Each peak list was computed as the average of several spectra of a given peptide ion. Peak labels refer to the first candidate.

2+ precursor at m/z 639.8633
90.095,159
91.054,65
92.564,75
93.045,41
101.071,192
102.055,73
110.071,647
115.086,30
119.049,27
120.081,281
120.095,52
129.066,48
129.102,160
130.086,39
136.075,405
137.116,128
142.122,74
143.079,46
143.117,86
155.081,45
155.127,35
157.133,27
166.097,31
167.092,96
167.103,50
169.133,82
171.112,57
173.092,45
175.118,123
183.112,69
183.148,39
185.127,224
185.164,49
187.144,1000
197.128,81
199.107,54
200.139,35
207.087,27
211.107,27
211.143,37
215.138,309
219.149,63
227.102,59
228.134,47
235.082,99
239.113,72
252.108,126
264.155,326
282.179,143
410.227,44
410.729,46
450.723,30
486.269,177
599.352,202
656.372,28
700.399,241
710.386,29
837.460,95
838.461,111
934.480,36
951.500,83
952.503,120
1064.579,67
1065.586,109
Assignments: 110.071 = H immonium, 120.081 = F immonium, 143.117 = int(LG-CO), 171.112 = int(LG), 185.127 = y1, 187.144 = a2, 197.128 = b2-H2O, 200.139 = int(LN-CO), 215.138 = b2, 228.134 = int(LN), 239.113 = int(HT), 252.108 = int(NH), 282.179 = y2, 410.227 = y7-H2O++, 410.729 = y7-H2O++ iso1, 486.269 = y4, 599.352 = y5, 700.399 = y6, 837.460 = y7, 934.480 = y8-NH3, 951.500 = y8, 1064.579 = y9
Best match: TILNHTLGFPR(+10.01)
Est. probability: 0.80
Lower-ranked matches: TIINHTLGFPR(+10.01) [0.20]

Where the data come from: In terms of species, the sample is from Escherichia coli. Precursors were fragmented using HCD.